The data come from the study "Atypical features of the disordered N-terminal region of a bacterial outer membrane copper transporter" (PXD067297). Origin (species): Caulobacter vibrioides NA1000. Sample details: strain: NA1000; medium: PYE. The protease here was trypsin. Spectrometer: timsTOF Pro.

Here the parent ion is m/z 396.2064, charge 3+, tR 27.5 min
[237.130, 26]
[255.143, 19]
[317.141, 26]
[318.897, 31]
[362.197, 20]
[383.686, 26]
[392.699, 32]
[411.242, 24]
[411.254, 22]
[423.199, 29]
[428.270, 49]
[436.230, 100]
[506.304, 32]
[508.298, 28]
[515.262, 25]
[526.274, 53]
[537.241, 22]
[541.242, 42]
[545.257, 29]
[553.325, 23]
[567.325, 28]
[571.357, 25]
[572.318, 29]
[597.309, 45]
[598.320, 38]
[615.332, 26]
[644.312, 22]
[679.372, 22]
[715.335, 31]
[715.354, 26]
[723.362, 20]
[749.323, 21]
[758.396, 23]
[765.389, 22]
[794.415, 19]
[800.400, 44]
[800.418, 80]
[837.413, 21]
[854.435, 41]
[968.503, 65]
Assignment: AFPAWADRPR
Est. probability: 0.98
Competing matches: none close
Chemical formula: C55H79N17O13
Precursor error: -5.9 ppm
Cleavages seen: 5 of 9
Protein: N-succinylglutamate 5-semialdehyde dehydrogenase 2 (astD2, Q9A7W2)
Neutral mass: 1185.597 Da
Assignments: y3 = 428.270, y6 = 800.418, y7^2+ = 436.230, y8 = 968.503, b6 = 644.312, y2-17 = 255.143, y3-17 = 411.242, y4-17 = 526.274, y5-17 = 597.309, y7-17 = 854.435, PAWAD internal = 541.242